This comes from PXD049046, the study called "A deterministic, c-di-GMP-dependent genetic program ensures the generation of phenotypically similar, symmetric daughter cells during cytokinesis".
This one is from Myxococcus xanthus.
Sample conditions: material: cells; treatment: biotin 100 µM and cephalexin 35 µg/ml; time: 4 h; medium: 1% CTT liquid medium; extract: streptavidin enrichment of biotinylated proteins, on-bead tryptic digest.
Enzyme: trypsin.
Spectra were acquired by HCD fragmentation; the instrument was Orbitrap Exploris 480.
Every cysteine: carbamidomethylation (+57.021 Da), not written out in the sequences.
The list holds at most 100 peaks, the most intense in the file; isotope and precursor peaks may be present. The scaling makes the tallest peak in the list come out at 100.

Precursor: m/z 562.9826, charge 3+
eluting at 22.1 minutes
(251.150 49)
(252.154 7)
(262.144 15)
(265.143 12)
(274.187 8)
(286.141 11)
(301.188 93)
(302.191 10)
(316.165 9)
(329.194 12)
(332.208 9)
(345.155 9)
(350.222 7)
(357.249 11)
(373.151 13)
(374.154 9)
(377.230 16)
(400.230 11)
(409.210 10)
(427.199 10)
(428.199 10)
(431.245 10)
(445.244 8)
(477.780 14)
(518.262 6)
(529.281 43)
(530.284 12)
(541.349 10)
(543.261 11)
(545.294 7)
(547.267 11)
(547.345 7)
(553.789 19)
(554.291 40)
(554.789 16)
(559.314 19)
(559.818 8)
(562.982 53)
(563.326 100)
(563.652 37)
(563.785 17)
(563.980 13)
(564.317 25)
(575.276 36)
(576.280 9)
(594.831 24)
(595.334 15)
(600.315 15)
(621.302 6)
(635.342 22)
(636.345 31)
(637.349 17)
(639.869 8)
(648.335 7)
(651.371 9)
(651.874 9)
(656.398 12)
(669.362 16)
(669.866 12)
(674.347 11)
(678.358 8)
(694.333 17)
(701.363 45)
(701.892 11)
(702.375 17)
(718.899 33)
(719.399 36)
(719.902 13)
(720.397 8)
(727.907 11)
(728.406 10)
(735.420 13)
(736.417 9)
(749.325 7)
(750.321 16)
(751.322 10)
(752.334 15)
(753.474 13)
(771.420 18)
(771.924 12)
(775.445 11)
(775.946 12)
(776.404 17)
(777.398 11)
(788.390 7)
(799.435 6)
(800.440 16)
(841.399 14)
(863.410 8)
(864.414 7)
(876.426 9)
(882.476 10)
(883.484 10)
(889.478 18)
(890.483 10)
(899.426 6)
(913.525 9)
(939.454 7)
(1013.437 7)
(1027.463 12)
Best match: HLVTSPPRPPPVFDK, 99%
Chemical formula: C79H123N21O20
Precursor error: +0.4 ppm
Cleavages seen: 8 of 14
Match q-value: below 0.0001
Fragment assignments:
262.14	y2 +DK
409.21	y3 +F
702.38	y6 +PPV
799.44	y7 +P
669.36	y12²⁺
718.90	y13²⁺ +V
775.45	y14²⁺ +L
251.15	b2 +HL
350.22	b3 +V
635.34	b6 +TSP
639.87	b12²⁺
332.21	b3-H2O
562.98	parent³⁺
252.15	b2 iso1
669.87	y12²⁺ iso1
719.40	y13²⁺ iso1
719.90	y13²⁺ iso2
720.40	y13²⁺ iso3
775.95	y14²⁺ iso1
Probably co-isolated: IGHPSEMFNVGDEVR/3 at m/z 562.94, with y2 274.19, y5 575.28, b6 621.30, y6 674.35, b7 752.33, y7 788.39